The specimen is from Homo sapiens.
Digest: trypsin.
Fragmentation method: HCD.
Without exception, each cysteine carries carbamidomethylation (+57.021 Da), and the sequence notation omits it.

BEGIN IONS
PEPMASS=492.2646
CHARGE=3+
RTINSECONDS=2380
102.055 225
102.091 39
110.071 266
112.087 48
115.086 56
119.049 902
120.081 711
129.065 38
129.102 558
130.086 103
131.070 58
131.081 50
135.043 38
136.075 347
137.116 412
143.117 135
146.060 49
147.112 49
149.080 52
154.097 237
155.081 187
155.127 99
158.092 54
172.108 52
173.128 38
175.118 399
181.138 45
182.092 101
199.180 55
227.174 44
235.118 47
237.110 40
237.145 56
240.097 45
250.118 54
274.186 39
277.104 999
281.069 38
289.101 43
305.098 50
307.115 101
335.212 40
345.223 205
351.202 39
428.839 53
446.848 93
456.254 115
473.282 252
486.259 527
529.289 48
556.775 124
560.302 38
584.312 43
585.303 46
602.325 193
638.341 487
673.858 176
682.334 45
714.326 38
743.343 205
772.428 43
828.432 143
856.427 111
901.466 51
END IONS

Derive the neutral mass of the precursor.
1473.772 Da, which is the difference m/z − 1.00728 multiplied by 3.

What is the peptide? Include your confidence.
QAAFREGLEQAVR, probability 0.99

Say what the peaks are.
120.081 → immonium F
486.259 → precursor-H2O^3
638.341 → y11^2
175.118 → y1
473.282 → y4
102.055 → immonium E
345.223 → y3
743.343 → b7-NH3
602.325 → y5
673.858 → y12^2
556.775 → b10-H2O^2
456.254 → y4-NH3
856.427 → b8-NH3
182.092 → b2-H2O
237.145 → y4^2
158.092 → y1-NH3
172.108 → a2
901.466 → y8
112.087 → immonium R-NH3
529.289 → y9^2
585.303 → y5-NH3
772.428 → y7
584.312 → y5-H2O
274.186 → y2

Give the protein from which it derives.
Putative hydroxypyruvate isomerase (HYI, Q5T013), residues 83 to 95.

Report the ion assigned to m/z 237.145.
m/z 237.145 is labelled y4^2, which refers to the last 4 residues (QAVR), charge 2+.